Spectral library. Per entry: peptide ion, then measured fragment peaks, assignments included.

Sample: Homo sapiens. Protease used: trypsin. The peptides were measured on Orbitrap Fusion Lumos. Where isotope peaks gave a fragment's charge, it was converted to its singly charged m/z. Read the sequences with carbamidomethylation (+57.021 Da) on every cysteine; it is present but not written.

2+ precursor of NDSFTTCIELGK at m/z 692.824
1889.88 : 100
1544.75 : 73
1818.85 : 68
1731.82 : 64
185.13 : 59
157.13 : 41
947.44 : 41
921.47 : 36 <y8>
1060.52 : 28
1189.56 : 26
1960.92 : 24
230.08 : 24 <b2>
1068.54 : 24 <y9>
1871.87 : 22
1318.63 : 20
820.42 : 18 <y7>
1301.60 : 17
1155.57 : 16 <y10>
860.41 : 13
1801.83 : 12
815.39 : 11
1674.80 : 10
389.21 : 10
1656.78 : 9
650.80 : 9
159.08 : 9
972.46 : 9
299.10 : 8 <b3-18>
928.48 : 8
256.16 : 8
519.26 : 7
317.22 : 7 <y3>
204.13 : 5 <y2>
317.11 : 5 <b3>
202.08 : 5 <a2>
147.11 : 4 <y1>
745.37 : 4
719.37 : 4 <y6>
666.33 : 4
213.05 : 4 <b2-17>
665.32 : 4
744.87 : 4
802.38 : 4
572.27 : 3
569.28 : 3 <y10-18^2+>
120.08 : 3 <F immonium>
129.10 : 3 <y1-18>
370.14 : 3
857.41 : 3
607.29 : 3
187.07 : 2
659.82 : 2
230.11 : 2
400.22 : 2
518.26 : 2
368.19 : 2
715.85 : 2
300.08 : 2 <b3-17>
136.08 : 2
837.39 : 2
184.07 : 2
131.08 : 2
1094.53 : 2
1156.55 : 2
Match probability: 0.99

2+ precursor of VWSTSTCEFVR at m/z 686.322
1086.48 : 100 <y9>
136.08 : 22
999.46 : 19 <y8>
1884.94 : 18
258.16 : 16 <a2>
286.15 : 15 <b2>
898.41 : 14 <y7>
1108.53 : 14
127.09 : 13
235.14 : 13
1050.47 : 9
811.37 : 7 <y6>
187.09 : 6
710.33 : 4 <y5>
1207.59 : 4
661.31 : 4
888.44 : 4
129.10 : 3
143.12 : 3
948.51 : 3
175.12 : 3 <y1>
159.09 : 3 <W immonium>
1272.56 : 3 <y10>
130.07 : 3
528.28 : 3
1035.55 : 3
525.74 : 3
1812.89 : 3
147.11 : 2
1068.47 : 2 <y9-18>
244.16 : 2
171.11 : 2
774.40 : 2
653.00 : 2
132.08 : 2
976.44 : 2
1150.58 : 2
263.14 : 2
634.39 : 2
619.27 : 2
320.16 : 2
256.13 : 2
872.49 : 2
456.23 : 2 <b4-18>
972.51 : 2
1787.78 : 2
859.43 : 2
430.22 : 1
886.95 : 1
373.19 : 1 <b3>
1254.55 : 1 <y10-18>
590.93 : 1
258.14 : 1
450.27 : 1
221.09 : 1
336.12 : 1
421.26 : 1 <y3>
1313.56 : 1
550.30 : 1 <y4>
Match probability: 0.99

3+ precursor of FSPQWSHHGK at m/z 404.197
273.05 : 100
574.33 : 76
120.08 : 45 <F immonium>
147.11 : 36 <y1>
807.36 : 30
129.10 : 23 <y1-18>
205.10 : 21
535.26 : 21
751.36 : 20 <y6>
207.11 : 20 <a2>
157.10 : 19
175.12 : 17
258.12 : 15
290.08 : 15
448.23 : 13
784.39 : 12
976.47 : 11 <y8>
226.12 : 9
387.07 : 8
130.09 : 8 <y1-17>
233.09 : 7
333.19 : 7
473.28 : 7
385.84 : 6
341.19 : 5 <y3>
396.14 : 5
110.07 : 5 <H immonium>
395.64 : 5
634.34 : 5
376.20 : 5
879.42 : 5 <y7>
136.08 : 4
204.13 : 4 <y2>
198.12 : 4
471.22 : 4
237.13 : 4
385.81 : 4
202.47 : 3
201.12 : 3
230.13 : 3
532.25 : 3 <y9^2+>
132.89 : 3
862.40 : 3 <y7-17>
287.84 : 3
491.28 : 3
549.29 : 3
635.35 : 3
235.11 : 3 <b2>
115.09 : 3
229.12 : 2
199.18 : 2
550.81 : 2
324.19 : 2
187.09 : 2
223.54 : 2
187.07 : 2
159.09 : 2 <W immonium>
147.57 : 2
135.66 : 2
138.07 : 2
124.78 : 2
134.66 : 2
136.17 : 2
136.16 : 2
Match probability: 0.99